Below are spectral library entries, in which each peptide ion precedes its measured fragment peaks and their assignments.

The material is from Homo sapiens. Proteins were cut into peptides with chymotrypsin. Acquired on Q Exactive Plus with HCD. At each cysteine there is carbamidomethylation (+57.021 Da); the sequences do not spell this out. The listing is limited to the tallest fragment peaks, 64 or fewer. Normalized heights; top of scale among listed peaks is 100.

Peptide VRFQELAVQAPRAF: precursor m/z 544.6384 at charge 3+
101.07	18	immonium Q
102.06	15	immonium E
104.05	7	?
105.07	8	?
110.07	13	?
120.08	71	b2-NH3(2+)
129.10	34	?
132.10	24	?
136.08	11	?
143.12	18	int. AV-CO
159.09	7	?
166.09	51	y1
171.08	7	?
171.11	7	int. AV
173.13	12	?
182.08	8	?
185.13	9	int. LA
185.16	6	?
187.14	13	?
188.07	14	?
189.12	11	?
197.13	7	?
200.14	10	int. VQ-CO
201.12	11	?
205.10	7	?
210.03	10	?
214.11	12	?
215.14	10	?
216.10	23	?
228.13	21	int. VQ
242.10	7	?
245.64	11	y4(2+)
329.18	12	?
330.68	8	b5(2+)
336.18	17	?
373.22	10	?
387.22	6	b6(2+)
422.74	7	b7(2+)
433.22	6	?
452.25	8	?
473.25	12	y4-NH3
490.28	58	y4
495.33	12	?
504.26	10	?
531.30	7	b4
561.31	73	y5
635.30	7	?
660.34	53	?
671.36	8	?
672.34	19	y6-NH3
689.37	100	y6
717.38	7	?
718.39	11	?
745.42	7	?
773.43	30	b6
788.44	23	y7
816.47	23	a7
843.90	9	?
844.47	98	b7
859.48	19	y8
860.47	7	?
900.46	11	?
915.54	9	a8
943.54	23	b8
Posterior probability: 99%

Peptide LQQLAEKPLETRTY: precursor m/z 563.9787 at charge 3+
101.07	18	immonium Q
102.06	8	immonium E
110.07	10	?
120.08	20	?
129.10	74	?
131.12	41	?
136.08	12	immonium Y
160.04	5	?
166.09	14	?
168.07	5	?
173.09	5	int. AE-CO
173.13	8	?
178.05	6	?
182.08	9	y1
182.13	5	?
183.11	9	?
183.15	7	?
185.13	5	int. LA
197.13	10	?
200.14	14	?
201.09	9	int. AE
203.10	21	int. ET-CO
208.10	9	?
210.03	7	?
214.15	14	a2
225.12	18	b2-NH3
231.10	15	int. ET
240.10	8	?
240.13	23	?
242.15	47	b2
313.19	6	int. QLA
325.19	7	?
329.18	6	int. AEK
337.16	6	?
353.18	10	b3-NH3
370.21	10	b3
424.22	10	?
440.23	13	y7(2+)
477.59	5	?
504.28	15	y8(2+)
520.28	14	?
540.28	18	y4
554.79	29	?
569.30	8	?
604.32	20	y10(2+)
660.86	19	y11(2+)
669.32	14	y5
698.34	6	?
707.37	5	?
707.88	6	?
709.36	7	?
715.89	21	y12-H2O(2+)
716.38	45	y12-NH3(2+)
724.89	27	y12(2+)
780.41	25	y13-NH3(2+)
782.41	13	y6
788.91	6	y13(2+)
879.46	100	y7
898.45	5	?
899.46	7	?
1007.55	10	y8
1136.59	8	y9
1207.62	12	y10
1208.64	7	?
Posterior probability: 99%

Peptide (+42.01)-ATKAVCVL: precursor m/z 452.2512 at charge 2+
110.07	5	?
114.05	13	b1
116.02	20	?
120.08	18	?
129.10	30	?
132.10	100	y1
133.04	55	immonium C(cam)
133.06	7	?
136.08	8	?
157.13	4	?
166.09	10	?
169.10	4	?
169.13	4	?
181.13	20	?
187.14	5	?
215.14	4	?
230.15	8	?
231.17	20	y2
232.11	18	?
240.13	5	?
256.66	6	?
260.11	22	?
266.65	4	?
291.66	5	?
299.21	5	int. KAV
305.65	4	?
314.17	19	?
325.19	8	b3-H2O
328.16	5	b6-H2O(2+)
331.14	22	int. AVC
337.17	4	b6(2+)
343.20	6	b3
391.20	4	y3
394.21	4	?
396.22	18	b4-H2O
400.25	4	int. TKAV
414.23	31	b4
434.31	7	?
459.24	16	int. KAVC
461.22	4	?
469.28	5	?
483.25	25	?
485.31	5	a5
495.29	13	b5-H2O
503.23	4	?
513.30	64	b5
530.33	23	?
532.29	11	?
556.25	6	?
558.31	9	?
560.29	25	?
564.31	4	?
574.26	14	?
582.32	25	?
631.35	4	?
641.34	4	?
645.34	10	a6
655.32	15	b6-H2O
658.37	7	?
659.35	17	?
673.33	39	b6
744.41	4	a7
754.39	6	b7-H2O
772.40	5	b7
Posterior probability: 99%